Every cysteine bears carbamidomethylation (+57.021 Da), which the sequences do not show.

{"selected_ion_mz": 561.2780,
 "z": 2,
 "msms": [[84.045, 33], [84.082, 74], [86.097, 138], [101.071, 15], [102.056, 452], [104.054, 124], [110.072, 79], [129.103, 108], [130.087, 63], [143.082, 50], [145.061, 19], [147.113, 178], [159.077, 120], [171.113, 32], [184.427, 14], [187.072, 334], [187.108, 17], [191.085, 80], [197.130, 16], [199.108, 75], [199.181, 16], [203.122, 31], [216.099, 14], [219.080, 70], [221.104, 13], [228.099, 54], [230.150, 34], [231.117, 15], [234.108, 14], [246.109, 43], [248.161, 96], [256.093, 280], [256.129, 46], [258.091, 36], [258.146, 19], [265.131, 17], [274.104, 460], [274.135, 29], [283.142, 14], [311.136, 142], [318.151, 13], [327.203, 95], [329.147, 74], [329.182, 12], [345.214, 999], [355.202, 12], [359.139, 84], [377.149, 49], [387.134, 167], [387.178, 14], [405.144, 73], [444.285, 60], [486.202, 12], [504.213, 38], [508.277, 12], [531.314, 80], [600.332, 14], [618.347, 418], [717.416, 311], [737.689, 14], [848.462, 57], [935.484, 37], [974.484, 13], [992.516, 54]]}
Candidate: [+42.0106]-AGSM[+15.9949]VSSVPTK
Estimated probability: 0.99
Chemical formula: C46H80N12O18S; Bond coverage: 7 of 10; Neutral mass: 1120.541 Da; Order not shown by the fragments: A1-M4
Fragment ions: 84.082 = immonium K-NH3, 104.054 = immonium M, 129.103 = y1-H2O, 130.087 = y1-NH3, 143.082 = a2, 145.061 = internal-GS, 147.113 = y1, 171.113 = internal-PT-CO, 187.108 = internal-VS, 197.130 = internal-VP, 199.108 = internal-PT, 230.150 = y2-H2O, 248.161 = y2, 327.203 = y3-H2O, 345.214 = y3, 377.149 = a4, 387.134 = b4-H2O, 405.144 = b4, 444.285 = y4, 486.202 = b5-H2O, 504.213 = b5, 531.314 = y5, 600.332 = y6-H2O, 618.347 = y6, 717.416 = y7

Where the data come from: The origin of the sample is Homo sapiens. TAP elution with HCl, SDS-PAGE, 4 gel slices per lane, in-gel trypsin digestion, StageTip desalting, Dionex nanoUPLC C18 coupled to Q Exactive, data-dependent HCD acquisition. Acquired on Q Exactive.